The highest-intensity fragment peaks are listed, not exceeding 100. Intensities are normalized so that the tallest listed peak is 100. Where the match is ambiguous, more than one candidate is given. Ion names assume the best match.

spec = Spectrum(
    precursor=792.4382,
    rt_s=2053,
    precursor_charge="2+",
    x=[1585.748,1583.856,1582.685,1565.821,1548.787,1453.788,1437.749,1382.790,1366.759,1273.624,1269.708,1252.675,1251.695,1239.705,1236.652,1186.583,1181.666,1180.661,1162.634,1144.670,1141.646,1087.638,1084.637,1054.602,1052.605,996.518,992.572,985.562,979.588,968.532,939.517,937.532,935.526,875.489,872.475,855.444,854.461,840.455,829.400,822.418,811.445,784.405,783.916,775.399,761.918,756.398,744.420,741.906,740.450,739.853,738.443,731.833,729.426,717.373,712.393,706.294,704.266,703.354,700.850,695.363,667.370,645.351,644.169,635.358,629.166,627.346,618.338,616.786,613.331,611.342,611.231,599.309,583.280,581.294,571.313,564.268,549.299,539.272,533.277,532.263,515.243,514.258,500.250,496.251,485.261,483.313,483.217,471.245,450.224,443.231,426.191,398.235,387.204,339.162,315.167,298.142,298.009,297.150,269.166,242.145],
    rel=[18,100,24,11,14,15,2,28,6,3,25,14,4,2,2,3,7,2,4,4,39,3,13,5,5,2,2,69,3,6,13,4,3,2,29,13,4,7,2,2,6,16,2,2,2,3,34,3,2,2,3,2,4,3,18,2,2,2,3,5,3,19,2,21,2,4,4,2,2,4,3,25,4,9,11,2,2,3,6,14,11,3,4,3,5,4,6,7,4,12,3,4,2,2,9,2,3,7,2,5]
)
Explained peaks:
y4	532.263
y5 +I	645.351
y6 +V	744.420
y7 +Q	872.475
y8 +L	985.562
y9 +V	1084.637
y10 +G	1141.646
y11 +Q	1269.708
y11^2	635.358
y12 +L	1382.790
b3 +NSL	315.167
b4 +Q	443.231
b5 +G	500.250
b6 +V	599.309
b7 +L	712.393
b8 +Q	840.455
b9 +V	939.517
b10 +I	1052.605
b11 +Q	1180.661
b13 +QE	1437.749
y4-H2O	514.258
y4-NH3	515.243
y5-H2O	627.346
y7-H2O	854.461
y7-NH3	855.444
y8-NH3	968.532
y11-H2O	1251.695
y11-NH3	1252.675
b3-H2O	297.150
b3-NH3	298.142
b4-NH3	426.191
b5-NH3	483.217
b6-H2O	581.294
b7-NH3	695.363
b11-H2O	1162.634
a6	571.313
precursor-NH3^2	783.916
precursor	1583.856
int. LQGV	398.235
Interpretation: NSLQGVLQVIQQEK - 99%
Mods: none | Monoisotopic mass: 1582.8679 Da | Precursor mass error: -3.8 ppm | Share of listed intensity explained: 69% | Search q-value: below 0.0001 | Source protein: Eukaryotic translation initiation factor 3 subunit M (PDIGIT_LOCUS14988, A0A9W4UWS2) | Neutral mass: 1582.862 Da | Stretches of unproven order: N1-S2, Q12-E13

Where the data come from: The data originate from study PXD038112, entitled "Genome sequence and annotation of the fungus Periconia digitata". Taxon: Periconia digitata. Proteins were cut into peptides with trypsin. The measurements were made on timsTOF Pro.